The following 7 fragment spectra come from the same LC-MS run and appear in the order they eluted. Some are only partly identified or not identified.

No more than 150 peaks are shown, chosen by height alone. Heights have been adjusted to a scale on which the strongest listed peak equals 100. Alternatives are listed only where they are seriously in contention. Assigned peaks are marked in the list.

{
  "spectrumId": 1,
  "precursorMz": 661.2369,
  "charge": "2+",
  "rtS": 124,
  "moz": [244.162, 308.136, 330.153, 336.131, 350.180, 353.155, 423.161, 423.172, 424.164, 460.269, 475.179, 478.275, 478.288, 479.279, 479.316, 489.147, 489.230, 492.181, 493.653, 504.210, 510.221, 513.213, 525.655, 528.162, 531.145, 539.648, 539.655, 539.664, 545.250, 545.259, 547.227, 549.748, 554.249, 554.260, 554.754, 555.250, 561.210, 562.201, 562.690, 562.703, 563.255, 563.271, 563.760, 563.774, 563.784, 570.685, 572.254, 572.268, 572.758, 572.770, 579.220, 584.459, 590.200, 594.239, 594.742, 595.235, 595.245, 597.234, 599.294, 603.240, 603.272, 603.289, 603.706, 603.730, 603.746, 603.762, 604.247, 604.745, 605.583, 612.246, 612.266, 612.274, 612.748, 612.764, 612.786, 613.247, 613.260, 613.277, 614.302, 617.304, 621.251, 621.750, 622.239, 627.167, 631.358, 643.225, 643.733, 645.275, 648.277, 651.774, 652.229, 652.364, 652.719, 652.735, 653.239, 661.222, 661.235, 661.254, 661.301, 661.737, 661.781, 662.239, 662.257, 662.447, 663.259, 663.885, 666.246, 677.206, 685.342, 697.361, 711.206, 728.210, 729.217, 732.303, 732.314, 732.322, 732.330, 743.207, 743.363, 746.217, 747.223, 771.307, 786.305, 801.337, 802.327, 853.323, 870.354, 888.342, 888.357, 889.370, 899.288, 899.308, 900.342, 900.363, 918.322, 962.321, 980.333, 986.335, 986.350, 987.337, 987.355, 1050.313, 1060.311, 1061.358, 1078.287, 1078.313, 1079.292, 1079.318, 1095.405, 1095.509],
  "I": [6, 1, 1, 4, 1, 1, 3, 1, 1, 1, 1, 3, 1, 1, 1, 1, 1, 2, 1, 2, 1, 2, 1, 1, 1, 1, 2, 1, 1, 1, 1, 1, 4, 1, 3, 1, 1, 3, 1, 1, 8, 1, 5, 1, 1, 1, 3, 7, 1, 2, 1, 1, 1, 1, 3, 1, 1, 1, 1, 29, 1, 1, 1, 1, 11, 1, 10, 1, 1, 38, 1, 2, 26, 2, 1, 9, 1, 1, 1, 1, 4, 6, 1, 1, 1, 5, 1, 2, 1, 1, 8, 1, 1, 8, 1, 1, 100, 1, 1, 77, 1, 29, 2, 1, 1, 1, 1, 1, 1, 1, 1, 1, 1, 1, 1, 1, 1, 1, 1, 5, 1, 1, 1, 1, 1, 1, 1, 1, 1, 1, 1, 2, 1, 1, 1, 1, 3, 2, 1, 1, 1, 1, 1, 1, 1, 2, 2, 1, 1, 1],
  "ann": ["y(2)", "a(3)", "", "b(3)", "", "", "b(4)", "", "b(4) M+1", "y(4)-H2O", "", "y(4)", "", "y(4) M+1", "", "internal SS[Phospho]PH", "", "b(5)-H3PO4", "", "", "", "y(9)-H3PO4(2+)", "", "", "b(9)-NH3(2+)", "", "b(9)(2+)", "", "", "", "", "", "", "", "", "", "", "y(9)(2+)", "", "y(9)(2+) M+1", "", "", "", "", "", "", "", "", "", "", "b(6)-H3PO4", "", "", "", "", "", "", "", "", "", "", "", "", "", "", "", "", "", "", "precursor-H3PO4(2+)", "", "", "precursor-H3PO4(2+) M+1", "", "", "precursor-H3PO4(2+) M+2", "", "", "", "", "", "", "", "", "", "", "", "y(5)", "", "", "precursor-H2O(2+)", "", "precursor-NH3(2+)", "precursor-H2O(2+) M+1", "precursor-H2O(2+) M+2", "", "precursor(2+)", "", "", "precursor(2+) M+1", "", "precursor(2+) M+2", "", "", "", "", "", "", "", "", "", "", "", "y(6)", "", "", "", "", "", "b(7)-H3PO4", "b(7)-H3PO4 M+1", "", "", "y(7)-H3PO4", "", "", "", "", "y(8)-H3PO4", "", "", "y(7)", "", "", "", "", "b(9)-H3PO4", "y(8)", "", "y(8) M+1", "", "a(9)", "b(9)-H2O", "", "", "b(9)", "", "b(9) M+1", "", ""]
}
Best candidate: [Gln->pyro-Glu]-QSHSS[Phospho]SS[Phospho]PHPK
Match probability: 75%
Runners-up: [Gln->pyro-Glu]-QSHSSS[Phospho]S[Phospho]PHPK - 20%
Too few site-determining ions to place the modification firmly.
Protein's organism: Homo sapiens

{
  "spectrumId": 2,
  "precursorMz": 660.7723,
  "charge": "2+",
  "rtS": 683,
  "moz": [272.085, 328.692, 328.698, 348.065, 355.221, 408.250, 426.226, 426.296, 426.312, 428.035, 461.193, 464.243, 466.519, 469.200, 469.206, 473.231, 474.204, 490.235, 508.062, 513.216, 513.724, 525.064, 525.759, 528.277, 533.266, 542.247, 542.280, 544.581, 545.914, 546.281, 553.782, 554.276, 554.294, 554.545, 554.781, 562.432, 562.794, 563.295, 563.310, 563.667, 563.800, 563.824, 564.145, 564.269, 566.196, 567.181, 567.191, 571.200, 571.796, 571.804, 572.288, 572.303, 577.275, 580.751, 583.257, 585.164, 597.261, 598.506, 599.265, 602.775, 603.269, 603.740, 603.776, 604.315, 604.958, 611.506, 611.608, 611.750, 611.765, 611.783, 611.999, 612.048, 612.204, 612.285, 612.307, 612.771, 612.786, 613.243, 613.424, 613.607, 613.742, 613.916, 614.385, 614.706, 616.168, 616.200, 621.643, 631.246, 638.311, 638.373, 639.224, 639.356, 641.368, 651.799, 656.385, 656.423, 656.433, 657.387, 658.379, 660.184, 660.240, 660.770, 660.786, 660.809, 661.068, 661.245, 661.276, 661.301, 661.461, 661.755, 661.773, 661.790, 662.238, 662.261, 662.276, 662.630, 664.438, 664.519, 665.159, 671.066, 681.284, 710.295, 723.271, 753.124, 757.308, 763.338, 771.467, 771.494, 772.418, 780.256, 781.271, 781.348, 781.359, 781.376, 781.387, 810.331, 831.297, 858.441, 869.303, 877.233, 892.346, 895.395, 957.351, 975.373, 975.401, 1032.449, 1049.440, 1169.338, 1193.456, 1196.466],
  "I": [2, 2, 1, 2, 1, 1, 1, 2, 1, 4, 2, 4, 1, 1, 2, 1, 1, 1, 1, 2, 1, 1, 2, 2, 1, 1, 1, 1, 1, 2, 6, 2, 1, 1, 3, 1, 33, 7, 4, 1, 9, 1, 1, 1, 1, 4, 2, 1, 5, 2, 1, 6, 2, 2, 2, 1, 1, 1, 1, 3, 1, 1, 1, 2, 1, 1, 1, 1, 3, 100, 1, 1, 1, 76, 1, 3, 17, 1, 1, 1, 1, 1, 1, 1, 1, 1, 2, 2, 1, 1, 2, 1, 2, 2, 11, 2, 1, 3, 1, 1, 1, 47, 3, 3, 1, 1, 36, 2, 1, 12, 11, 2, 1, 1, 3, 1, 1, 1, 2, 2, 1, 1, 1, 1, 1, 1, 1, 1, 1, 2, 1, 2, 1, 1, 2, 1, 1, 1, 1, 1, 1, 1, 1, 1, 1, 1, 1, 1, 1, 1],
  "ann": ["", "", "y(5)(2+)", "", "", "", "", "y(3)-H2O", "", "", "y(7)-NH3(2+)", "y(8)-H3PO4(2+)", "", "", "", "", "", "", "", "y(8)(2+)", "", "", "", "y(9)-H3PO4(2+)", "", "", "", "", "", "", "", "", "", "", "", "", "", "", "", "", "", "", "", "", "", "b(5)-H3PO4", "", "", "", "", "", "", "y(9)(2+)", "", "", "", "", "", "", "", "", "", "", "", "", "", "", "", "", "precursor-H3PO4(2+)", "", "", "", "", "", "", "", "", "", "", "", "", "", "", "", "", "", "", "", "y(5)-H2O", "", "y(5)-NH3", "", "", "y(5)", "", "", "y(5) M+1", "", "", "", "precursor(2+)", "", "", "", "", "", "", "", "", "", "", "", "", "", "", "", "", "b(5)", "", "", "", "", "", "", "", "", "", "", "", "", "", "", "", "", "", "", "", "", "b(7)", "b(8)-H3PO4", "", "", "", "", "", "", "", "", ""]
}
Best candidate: S[Phospho]KSS[Phospho]DPDLRR
Match probability: 60%
Runners-up: S[Phospho]KS[Phospho]SDPDLRR - 30%
Too few site-determining ions to place the modification firmly.
Protein's organism: Homo sapiens

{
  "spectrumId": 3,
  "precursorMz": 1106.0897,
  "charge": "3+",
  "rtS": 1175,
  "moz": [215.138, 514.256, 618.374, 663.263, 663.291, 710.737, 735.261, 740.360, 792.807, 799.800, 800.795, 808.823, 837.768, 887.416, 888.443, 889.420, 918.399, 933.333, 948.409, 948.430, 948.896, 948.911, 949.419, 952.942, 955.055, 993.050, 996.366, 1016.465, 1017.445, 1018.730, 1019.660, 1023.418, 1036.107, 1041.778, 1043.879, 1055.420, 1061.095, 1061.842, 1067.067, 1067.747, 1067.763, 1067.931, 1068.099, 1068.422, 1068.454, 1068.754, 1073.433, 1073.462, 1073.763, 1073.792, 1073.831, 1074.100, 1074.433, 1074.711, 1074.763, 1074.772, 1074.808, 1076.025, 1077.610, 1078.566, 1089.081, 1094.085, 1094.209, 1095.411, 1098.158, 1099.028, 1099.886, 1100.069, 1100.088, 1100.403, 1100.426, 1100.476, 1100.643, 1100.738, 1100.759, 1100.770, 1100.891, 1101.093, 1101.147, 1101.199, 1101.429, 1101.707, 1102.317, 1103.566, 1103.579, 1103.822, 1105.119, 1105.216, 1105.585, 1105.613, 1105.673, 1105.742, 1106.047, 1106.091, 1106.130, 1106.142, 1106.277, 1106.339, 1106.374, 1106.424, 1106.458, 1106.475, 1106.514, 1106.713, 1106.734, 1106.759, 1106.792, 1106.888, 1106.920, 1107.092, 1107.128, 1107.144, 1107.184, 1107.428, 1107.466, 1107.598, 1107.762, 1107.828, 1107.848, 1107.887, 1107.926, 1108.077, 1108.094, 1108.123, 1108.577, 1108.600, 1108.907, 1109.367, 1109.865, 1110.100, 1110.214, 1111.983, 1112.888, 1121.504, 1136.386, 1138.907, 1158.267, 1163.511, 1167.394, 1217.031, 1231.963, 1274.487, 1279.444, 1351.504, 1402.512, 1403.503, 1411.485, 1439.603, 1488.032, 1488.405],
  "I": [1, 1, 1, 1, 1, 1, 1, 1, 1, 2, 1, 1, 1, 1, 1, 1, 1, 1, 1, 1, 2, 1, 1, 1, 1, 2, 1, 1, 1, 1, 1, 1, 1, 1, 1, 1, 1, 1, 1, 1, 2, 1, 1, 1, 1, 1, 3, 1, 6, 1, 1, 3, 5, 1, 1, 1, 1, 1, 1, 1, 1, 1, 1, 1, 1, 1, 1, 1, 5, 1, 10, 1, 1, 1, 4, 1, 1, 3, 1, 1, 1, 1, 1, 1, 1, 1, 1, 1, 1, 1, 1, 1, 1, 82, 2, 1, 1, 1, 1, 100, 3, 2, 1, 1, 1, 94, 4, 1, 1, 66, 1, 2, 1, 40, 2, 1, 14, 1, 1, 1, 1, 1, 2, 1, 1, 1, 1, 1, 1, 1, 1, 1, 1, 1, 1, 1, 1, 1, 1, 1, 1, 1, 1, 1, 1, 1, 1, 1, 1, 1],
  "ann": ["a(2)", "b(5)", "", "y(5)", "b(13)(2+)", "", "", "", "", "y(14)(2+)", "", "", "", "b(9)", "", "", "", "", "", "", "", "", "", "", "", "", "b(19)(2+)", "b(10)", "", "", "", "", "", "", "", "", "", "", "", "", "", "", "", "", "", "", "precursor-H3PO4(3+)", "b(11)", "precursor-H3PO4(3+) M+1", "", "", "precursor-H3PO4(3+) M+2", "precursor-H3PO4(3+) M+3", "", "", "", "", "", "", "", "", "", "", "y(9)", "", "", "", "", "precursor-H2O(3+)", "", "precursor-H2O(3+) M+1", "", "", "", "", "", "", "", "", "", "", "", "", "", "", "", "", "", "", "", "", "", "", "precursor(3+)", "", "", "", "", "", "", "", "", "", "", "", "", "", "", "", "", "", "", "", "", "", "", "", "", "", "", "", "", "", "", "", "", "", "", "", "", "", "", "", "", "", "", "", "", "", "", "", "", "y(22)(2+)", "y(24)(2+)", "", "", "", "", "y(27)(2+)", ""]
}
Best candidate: ELVGDTGSQEGDHEPS[Phospho]GSETEEDTSSS[Phospho]PHR
Match probability: 30%
Runners-up: ELVGDTGSQEGDHEPSGS[Phospho]ETEEDTSSS[Phospho]PHR - 15%; ELVGDTGSQEGDHEPS[Phospho]GSETEEDTSS[Phospho]SPHR - 10%; ELVGDTGSQEGDHEPSGS[Phospho]ETEEDTSS[Phospho]SPHR - 5%
Too few site-determining ions to place the modification firmly.

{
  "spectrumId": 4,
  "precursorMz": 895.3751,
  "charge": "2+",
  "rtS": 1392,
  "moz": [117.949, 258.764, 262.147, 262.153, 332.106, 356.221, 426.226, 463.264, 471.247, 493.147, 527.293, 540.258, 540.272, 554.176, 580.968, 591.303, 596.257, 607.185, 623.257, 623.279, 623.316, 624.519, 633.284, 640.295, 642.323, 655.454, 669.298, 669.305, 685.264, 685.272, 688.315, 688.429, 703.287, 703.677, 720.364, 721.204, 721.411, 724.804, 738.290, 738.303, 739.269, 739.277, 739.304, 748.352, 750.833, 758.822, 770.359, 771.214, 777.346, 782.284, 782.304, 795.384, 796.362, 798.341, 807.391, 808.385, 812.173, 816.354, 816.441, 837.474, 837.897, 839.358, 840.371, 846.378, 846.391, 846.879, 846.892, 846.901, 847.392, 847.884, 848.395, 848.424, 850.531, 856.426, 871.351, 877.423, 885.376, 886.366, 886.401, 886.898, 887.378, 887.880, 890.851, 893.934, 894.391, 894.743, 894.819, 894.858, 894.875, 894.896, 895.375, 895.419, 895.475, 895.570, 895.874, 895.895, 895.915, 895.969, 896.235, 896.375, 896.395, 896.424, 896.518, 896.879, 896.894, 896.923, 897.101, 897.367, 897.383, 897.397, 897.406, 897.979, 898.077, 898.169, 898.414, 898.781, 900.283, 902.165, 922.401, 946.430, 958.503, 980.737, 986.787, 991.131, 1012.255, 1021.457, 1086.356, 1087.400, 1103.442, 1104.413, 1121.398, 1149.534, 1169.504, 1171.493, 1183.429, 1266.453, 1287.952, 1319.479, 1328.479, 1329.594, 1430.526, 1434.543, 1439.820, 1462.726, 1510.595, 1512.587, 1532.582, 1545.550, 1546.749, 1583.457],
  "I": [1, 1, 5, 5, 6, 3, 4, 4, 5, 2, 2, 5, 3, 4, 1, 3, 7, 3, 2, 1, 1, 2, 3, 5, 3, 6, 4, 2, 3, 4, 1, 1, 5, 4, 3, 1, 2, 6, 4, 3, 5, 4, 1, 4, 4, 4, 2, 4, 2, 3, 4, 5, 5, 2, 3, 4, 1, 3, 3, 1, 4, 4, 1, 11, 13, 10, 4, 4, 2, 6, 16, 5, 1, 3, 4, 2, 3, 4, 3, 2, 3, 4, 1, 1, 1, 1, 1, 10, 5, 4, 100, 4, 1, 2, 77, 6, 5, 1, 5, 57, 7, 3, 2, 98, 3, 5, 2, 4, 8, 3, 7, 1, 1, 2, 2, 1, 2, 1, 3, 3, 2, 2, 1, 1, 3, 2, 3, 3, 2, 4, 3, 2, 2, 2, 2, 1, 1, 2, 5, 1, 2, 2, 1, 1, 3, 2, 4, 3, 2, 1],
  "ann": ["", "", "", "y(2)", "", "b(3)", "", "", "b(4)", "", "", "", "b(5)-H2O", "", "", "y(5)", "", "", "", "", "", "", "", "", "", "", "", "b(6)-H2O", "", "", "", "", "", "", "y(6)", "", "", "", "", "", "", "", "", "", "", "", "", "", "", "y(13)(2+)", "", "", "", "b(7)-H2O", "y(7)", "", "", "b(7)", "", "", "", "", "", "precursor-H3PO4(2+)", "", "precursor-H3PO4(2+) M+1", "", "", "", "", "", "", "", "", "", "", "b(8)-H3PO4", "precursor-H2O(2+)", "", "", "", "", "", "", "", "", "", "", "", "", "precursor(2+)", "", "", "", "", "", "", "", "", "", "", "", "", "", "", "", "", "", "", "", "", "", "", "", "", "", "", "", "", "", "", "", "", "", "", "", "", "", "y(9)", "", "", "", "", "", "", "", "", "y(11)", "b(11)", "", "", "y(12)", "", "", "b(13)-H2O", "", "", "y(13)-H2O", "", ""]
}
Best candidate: LLEDSEES[Phospho]SEETVSR
Match probability: 90%
Runners-up: none found
Modifications: phosphorylation on S8; Protein's organism: Homo sapiens; Residues whose order the peaks leave open: S5-E6, T12-V13, S14-R15

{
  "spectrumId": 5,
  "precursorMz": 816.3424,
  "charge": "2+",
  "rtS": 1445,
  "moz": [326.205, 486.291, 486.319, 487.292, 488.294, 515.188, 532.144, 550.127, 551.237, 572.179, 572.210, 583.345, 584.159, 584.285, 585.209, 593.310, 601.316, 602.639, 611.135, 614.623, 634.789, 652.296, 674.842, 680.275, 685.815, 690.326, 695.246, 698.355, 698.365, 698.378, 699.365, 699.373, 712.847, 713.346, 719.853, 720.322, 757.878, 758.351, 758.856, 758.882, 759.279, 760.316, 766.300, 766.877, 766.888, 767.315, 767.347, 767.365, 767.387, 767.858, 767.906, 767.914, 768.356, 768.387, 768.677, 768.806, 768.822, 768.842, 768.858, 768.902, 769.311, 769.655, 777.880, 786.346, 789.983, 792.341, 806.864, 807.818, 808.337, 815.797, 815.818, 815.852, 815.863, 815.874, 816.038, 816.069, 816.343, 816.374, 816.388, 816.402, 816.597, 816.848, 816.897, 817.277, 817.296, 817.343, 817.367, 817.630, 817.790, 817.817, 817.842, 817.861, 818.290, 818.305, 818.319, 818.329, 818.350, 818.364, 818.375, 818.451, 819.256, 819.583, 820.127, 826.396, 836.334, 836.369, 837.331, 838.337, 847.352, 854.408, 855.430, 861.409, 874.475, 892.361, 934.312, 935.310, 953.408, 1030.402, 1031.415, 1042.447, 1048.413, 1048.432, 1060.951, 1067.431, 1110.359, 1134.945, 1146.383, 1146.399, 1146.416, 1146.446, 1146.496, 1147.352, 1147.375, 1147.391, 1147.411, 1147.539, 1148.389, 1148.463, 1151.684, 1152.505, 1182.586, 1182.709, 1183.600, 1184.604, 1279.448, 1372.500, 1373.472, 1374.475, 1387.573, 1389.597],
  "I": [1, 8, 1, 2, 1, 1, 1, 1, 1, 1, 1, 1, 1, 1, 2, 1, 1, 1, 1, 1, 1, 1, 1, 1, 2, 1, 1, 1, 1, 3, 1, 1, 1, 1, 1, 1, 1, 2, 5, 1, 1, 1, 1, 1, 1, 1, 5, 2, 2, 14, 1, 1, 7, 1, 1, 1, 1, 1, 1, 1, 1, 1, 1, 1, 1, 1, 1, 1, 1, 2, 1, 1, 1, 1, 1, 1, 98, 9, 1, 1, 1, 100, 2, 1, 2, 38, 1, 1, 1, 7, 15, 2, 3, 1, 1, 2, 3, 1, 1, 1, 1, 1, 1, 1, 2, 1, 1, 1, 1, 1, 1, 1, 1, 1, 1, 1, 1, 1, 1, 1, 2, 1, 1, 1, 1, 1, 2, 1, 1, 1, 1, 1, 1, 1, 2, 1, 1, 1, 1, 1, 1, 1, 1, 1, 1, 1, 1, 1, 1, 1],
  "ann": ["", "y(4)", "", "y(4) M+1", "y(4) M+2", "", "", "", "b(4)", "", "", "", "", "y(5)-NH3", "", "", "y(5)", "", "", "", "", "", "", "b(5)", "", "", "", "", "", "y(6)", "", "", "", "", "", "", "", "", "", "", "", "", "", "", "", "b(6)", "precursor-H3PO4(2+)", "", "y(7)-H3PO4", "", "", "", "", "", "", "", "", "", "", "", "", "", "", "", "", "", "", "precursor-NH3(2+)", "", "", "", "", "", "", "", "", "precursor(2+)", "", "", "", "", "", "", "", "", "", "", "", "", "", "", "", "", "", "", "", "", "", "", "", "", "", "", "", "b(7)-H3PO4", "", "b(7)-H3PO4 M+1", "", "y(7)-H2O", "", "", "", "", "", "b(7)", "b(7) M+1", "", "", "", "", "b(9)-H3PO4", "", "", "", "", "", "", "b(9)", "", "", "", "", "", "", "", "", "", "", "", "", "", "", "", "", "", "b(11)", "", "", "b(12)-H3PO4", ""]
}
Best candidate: RSC[Carbamidomethyl]FESS[Phospho]PDPELK
Match probability: 98%
Runners-up: none found
Modifications: carbamidomethylation on C3 and phosphorylation on S7; Protein's organism: Homo sapiens; Residues whose order the peaks leave open: R1-F4, P10-E11, L12-K13

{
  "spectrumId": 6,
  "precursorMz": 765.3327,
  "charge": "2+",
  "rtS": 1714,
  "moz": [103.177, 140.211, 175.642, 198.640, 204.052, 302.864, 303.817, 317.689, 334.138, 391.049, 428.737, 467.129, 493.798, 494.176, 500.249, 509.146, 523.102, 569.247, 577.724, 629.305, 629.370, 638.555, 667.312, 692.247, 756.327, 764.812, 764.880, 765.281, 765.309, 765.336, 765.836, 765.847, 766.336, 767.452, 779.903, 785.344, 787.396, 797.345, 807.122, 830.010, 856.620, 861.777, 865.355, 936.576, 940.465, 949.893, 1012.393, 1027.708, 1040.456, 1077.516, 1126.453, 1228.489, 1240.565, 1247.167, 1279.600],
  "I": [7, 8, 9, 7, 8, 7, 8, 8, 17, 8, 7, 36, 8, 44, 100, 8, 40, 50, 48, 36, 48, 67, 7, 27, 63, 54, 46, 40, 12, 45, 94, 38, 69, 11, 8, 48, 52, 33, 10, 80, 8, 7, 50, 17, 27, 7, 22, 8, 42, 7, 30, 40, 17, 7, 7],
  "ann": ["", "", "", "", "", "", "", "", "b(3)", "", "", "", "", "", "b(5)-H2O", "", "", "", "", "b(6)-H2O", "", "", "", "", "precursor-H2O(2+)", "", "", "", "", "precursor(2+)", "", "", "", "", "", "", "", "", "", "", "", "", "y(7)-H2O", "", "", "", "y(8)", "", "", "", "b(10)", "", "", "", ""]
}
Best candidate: EGFLAESS[Phospho]PQTQR
Match probability: 45%
Runners-up: EGFLAES[Phospho]SPQTQR - 40%
Too few site-determining ions to place the modification firmly.
Protein's organism: Homo sapiens

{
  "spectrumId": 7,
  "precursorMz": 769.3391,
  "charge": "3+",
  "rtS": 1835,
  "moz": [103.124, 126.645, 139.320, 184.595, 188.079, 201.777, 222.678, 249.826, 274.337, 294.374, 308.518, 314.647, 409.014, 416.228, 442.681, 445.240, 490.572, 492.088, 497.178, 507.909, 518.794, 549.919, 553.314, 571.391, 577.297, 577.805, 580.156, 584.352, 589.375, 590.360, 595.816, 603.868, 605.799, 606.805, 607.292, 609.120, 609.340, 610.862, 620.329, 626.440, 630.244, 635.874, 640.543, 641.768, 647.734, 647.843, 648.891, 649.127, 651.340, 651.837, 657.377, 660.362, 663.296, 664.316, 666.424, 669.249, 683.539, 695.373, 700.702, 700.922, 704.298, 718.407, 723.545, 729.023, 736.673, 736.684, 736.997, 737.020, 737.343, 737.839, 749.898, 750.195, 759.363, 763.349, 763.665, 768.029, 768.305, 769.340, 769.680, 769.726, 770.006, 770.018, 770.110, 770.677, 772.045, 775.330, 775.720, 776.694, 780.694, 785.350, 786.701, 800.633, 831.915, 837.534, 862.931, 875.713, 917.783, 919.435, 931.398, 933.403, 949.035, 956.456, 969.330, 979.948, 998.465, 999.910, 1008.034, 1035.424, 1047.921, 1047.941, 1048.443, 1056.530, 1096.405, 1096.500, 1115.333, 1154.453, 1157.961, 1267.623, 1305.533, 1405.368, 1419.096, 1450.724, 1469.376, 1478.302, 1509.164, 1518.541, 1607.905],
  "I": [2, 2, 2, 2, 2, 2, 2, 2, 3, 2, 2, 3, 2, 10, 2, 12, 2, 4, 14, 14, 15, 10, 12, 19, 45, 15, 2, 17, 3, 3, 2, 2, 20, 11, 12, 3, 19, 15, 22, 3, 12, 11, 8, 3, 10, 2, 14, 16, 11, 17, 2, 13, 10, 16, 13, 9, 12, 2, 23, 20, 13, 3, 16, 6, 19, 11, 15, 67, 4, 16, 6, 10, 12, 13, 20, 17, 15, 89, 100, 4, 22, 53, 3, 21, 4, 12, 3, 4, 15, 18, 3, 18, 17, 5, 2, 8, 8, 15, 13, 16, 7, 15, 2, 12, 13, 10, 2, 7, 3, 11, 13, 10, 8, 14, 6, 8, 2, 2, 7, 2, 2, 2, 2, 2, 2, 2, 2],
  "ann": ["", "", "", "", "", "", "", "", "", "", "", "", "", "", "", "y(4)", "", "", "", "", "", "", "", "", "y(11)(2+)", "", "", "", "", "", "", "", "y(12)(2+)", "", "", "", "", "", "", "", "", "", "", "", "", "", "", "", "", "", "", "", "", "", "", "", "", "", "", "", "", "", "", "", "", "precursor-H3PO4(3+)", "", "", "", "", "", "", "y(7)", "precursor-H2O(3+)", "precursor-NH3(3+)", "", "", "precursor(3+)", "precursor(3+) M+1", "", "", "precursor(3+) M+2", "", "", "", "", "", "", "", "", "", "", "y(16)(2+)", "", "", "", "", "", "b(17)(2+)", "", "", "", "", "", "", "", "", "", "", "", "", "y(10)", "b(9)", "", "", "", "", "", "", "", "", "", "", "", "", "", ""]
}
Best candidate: [Gln->pyro-Glu]-QLS[Phospho]HDHESVGPPSLDAQPNSK
Match probability: 50%
Runners-up: [Gln->pyro-Glu]-QLSHDHES[Phospho]VGPPSLDAQPNSK - 40%
Too few site-determining ions to place the modification firmly.
Protein's organism: Homo sapiens

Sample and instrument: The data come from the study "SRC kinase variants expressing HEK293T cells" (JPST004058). The sample analysed here came from Homo sapiens. Sample details: strain: HEK293T; material: cell lysate; extract: TiO2 phosphopeptide enrichment. The digest was prepared with trypsin.